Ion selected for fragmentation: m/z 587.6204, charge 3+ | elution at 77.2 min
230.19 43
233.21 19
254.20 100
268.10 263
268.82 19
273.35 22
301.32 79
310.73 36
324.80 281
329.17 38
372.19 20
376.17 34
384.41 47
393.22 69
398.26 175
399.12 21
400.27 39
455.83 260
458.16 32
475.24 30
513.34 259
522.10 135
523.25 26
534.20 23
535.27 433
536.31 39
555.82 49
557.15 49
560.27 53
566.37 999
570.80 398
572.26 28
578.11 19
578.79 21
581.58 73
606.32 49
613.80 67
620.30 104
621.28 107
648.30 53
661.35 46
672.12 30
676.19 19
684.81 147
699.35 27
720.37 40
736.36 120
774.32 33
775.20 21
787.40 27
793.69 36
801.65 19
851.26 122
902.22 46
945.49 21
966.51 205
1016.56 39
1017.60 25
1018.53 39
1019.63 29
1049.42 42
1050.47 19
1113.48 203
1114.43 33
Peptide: (+229.16)-APHLFDDDVEAM(+15.99)R
P(correct): 0.99
Mods: a TMT 6/10/11-plex tag on the N-terminus and oxidation on M12; Molecular formula: C73[13C]4H118N19[15N]O25S; Monoisotopic mass: 1759.8402 Da; Matched intensity: 61%; Bond coverage: 11 of 12; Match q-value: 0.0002; From protein: dihydropyrimidine dehydrogenase (NADP(+)) (PAPYR_7651, A0ABQ8UI72); Residues: 8-20; Species: Paratrimastix pyriformis; Precursor neutral mass: 1759.839 Da; Residues whose order the peaks leave open: M12-R13
Assigned peaks: 268.10 (b3^2); 301.32 (b1); 324.80 (b4^2); 376.17 (y3-NH3); 393.22 (y3); 398.26 (b2); 399.12 (b2 iso1); 455.83 (b6^2); 513.34 (b7^2); 522.10 (y4); 523.25 (y4 iso1); 535.27 (b3); 536.31 (b3 iso1); 557.15 (y9^2); 570.80 (b8^2); 613.80 (y10^2); 620.30 (b9^2); 621.28 (y5); 684.81 (b10^2); 720.37 (b11^2); 736.36 (y6); 851.26 (y7); 966.51 (y8); 1113.48 (y9); 1114.43 (y9 iso1)

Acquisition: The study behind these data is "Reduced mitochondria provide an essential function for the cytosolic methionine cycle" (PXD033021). Source organism: Paratrimastix pyriformis. Proteolytic enzyme: trypsin. The mass spectrometer used was Orbitrap Fusion, with CID as the fragmentation method. MS2 resolution: low (0.5 m/z tolerance).